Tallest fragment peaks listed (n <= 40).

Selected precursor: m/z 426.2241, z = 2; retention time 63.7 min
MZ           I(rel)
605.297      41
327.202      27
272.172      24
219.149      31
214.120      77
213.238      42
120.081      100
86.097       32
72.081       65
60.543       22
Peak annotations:
272.172,y2 +PR
605.297,y5 +GFE
219.149,a2
72.081,imm. V
120.081,imm. F
Likeliest peptide: VFGFEPR (fairly confident)
Calculated mass: 850.4337 Da | Backbone bonds with an ion: 2 of 6 | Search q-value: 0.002

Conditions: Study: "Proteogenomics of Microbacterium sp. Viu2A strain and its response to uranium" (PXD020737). The sample material stems from Microbacterium sp. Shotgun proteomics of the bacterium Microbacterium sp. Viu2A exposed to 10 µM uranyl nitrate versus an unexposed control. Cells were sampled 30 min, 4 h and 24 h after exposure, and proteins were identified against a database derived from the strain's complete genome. Conditions of this sample: strain: Viu2A. The protease here was trypsin. Source instrument: Q Exactive HF.